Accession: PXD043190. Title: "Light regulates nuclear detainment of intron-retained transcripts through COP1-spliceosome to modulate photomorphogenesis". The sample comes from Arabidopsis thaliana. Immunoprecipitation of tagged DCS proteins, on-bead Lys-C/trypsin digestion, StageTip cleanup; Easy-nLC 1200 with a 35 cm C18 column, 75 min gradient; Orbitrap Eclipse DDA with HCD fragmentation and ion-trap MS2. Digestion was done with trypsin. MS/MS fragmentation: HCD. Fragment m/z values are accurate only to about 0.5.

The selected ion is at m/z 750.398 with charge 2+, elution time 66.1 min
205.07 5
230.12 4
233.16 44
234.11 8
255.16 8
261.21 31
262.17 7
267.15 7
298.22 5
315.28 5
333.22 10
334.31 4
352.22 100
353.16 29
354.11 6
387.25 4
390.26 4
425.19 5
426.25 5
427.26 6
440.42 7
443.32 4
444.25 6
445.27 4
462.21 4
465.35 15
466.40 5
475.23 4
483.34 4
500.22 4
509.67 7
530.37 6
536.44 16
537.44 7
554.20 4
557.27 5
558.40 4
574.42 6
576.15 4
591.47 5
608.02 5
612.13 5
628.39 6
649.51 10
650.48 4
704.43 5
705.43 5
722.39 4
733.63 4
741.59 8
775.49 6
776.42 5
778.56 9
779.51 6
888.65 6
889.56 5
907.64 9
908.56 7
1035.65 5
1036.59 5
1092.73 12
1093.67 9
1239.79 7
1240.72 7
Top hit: LFFGQEEIAIPVH
How sure: very strong, 99%
Modifications: none
Formula: C72H106N16O19
Monoisotopic mass: 1498.7820 Da
Explained intensity: 61%
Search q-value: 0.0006
Observed mass: 1498.781 Da
Cleavage: one end was not made by the enzyme
Matched peaks: y2 (255.16), y3 (352.22), y5 (536.44), y6 (649.51), y7 (778.56), y8 (907.64), y10 (1092.73), y11 (1239.79), b2 (261.21), b6 (722.39), b3-H2O (390.26), b6-H2O (704.43), b6-NH3 (705.43), a2 (233.16), b4 or y4 (465.35), precursor-H2O 2+ (741.59), y3 isotope (353.16), y5 isotope (537.44), y6 isotope (650.48), y7 isotope (779.51), y10 isotope (1093.67), y11 isotope (1240.72)